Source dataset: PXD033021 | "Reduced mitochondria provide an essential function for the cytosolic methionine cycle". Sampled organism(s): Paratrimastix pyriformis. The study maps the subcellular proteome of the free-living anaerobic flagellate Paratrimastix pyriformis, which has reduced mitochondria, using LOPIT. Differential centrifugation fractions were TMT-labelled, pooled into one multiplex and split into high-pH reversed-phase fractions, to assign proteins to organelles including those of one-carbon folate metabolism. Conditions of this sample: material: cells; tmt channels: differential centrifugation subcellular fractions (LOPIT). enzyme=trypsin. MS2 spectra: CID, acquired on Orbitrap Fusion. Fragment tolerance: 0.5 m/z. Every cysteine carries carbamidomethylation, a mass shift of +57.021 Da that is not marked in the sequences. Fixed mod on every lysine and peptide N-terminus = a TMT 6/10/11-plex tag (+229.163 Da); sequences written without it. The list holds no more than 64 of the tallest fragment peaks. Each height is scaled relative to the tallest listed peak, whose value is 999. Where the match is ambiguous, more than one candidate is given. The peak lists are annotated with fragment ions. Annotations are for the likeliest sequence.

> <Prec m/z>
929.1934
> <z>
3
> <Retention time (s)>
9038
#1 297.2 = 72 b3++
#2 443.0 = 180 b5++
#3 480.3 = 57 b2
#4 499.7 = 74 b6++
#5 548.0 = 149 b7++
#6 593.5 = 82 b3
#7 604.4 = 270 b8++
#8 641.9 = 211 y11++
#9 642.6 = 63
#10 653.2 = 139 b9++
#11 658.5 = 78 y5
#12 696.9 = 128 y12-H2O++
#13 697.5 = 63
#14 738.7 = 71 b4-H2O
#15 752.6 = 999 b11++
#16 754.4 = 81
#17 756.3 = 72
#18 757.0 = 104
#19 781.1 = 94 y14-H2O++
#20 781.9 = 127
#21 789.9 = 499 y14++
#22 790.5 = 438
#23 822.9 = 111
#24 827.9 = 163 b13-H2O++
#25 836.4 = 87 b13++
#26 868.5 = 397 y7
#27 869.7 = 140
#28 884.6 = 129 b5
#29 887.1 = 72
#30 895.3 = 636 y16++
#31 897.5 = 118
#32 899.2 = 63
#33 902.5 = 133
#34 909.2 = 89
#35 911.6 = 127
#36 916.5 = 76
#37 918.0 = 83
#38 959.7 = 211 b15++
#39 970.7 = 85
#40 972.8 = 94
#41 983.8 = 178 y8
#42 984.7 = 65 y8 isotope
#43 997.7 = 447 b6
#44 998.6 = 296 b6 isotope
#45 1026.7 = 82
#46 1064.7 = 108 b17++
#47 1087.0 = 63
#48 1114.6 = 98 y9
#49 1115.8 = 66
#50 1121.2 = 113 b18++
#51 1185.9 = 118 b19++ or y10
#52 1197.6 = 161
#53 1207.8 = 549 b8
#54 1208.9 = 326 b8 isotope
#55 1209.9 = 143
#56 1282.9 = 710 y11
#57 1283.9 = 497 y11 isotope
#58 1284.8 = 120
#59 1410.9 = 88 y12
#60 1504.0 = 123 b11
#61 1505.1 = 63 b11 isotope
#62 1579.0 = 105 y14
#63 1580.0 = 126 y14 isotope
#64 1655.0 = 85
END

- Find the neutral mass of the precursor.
  It is 2784.558 Da, since (m/z − 1.00728) × 3 gives that value.

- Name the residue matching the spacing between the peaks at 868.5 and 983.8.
  Delta = 115.3; match: aspartate (D) (residue mass 115.0).

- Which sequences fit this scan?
  HLLYQLPLPAQPAMDPILEQLR
Confidence in the match: high, 99%
Could also be: -

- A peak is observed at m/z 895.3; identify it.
  Ion: y16++. m/z: 895.3. Corresponds to the last 16 residues (PLPAQPAMDPILEQLR), charge 2+.